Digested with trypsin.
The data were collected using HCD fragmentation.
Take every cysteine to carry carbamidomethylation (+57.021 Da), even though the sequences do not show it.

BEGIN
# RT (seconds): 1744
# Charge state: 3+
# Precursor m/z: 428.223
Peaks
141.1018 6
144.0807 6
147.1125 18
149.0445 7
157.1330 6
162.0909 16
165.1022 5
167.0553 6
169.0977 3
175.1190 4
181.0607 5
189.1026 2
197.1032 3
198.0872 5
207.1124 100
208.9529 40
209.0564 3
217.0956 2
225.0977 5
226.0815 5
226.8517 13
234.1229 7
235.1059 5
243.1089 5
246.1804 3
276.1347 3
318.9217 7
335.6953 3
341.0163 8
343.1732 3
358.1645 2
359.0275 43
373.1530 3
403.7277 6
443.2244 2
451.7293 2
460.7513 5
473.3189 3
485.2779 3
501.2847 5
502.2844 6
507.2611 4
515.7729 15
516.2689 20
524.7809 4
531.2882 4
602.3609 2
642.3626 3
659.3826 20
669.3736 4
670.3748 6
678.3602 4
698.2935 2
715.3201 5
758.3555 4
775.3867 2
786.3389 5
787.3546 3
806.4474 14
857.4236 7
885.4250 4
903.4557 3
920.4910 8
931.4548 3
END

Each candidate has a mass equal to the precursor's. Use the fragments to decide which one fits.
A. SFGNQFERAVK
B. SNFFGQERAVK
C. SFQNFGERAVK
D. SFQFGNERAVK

Option C: SFQNFGERAVK. For the b and y ions, the match counts are 6 for A, 4 for B, 11 for C and 8 for D.

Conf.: firm
Peaks accounted for:
ion	m/z
y1	147.1125
a2	207.1124
b2-H2O	217.0956
b2	235.1059
QN internal	243.1089
y2	246.1804
FQ internal	276.1347
GER internal	343.1732
y7 2+	403.7277
y8 2+	460.7513
y4	473.3189
y9-H2O 2+	515.7729
y9-NH3 2+	516.2689
y9 2+	524.7809
y5	602.3609
y6-NH3	642.3626
y6	659.3826
y7	806.4474
y8-NH3	903.4557
y8	920.4910